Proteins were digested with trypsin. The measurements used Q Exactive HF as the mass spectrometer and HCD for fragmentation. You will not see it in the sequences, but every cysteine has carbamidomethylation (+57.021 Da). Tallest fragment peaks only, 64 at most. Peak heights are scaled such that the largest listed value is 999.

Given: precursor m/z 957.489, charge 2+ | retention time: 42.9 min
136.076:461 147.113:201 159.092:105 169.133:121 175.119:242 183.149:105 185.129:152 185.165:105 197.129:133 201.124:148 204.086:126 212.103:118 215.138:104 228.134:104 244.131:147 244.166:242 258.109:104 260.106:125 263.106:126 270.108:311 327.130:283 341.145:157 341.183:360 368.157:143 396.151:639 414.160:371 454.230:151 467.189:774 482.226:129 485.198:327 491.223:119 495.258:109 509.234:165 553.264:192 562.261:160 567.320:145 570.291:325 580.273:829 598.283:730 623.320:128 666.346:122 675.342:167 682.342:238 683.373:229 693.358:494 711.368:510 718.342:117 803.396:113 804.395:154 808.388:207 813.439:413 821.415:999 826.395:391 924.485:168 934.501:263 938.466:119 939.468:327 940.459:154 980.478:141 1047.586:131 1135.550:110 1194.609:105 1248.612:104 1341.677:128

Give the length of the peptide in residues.
It has 17 residues.

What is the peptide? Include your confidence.
  LAMQEFM[Oxidation]LLPTGASNFK (90%)

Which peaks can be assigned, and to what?
y1 147.113, y4 495.258, y6 623.320, y8 821.415, y9 934.501, y10 1047.586, y11 1194.609, y12 1341.677, b2 185.129, y8-NH3 804.395

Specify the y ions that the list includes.
y1, y4, y6, y8, y9, y10, y11 and y12.